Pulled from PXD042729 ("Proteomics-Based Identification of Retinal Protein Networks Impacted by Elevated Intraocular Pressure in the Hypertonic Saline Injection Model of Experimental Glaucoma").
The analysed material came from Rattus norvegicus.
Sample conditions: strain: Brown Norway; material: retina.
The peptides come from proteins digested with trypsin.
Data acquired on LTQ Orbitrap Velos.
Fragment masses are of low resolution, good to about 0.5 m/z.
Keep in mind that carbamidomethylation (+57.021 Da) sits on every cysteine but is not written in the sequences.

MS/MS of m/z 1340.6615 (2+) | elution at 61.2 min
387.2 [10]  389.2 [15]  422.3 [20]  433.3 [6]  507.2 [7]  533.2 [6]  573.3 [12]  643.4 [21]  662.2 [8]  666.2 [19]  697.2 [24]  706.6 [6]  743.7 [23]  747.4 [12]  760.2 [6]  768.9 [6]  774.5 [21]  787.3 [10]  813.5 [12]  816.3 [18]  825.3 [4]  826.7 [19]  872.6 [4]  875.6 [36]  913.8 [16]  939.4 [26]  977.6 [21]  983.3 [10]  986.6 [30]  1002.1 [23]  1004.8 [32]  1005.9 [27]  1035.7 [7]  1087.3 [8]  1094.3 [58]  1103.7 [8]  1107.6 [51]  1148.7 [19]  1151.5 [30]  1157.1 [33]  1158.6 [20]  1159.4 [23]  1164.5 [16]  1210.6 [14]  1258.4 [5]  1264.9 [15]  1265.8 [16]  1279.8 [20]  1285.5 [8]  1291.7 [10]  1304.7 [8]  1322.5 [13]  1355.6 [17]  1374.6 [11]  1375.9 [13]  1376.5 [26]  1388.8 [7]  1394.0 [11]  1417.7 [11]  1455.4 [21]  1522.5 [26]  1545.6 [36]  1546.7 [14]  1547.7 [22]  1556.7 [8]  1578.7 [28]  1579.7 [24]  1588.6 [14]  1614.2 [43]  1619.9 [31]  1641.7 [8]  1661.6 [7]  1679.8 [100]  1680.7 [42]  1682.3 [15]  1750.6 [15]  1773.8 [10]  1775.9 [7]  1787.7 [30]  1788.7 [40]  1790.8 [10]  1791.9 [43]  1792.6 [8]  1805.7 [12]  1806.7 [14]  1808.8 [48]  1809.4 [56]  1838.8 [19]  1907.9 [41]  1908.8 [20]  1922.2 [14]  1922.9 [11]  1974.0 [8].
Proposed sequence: YGFVYELETGEQFLETIEKEQK
Confidence: high, 99%
Competing matches: nothing close
Calculated mass: 2679.2956 Da
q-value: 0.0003
Protein: Phosducin (Pdc, P20942)
Residues: 111-132
Assigned peaks:
- y14, 1679.8
- y18²⁺, 1107.6
- y15, 1808.8
- y14 iso1, 1680.7
- b15-NH3, 1788.7
- b13-H2O, 1545.6
- y7, 875.6
- y19²⁺, 1157.1
- y8, 1004.8
- b15-H2O, 1787.7
- y13, 1578.7
- y13 iso1, 1579.7
- b10, 1159.4
- y6, 774.5
- b15 iso1, 1806.7
- b13-H2O iso1, 1546.7
- b15, 1805.7
- y11-H2O, 1374.6
- b8-H2O, 983.3
- y15-H2O, 1790.8
- y3-NH3, 387.2
- y14-H2O, 1661.6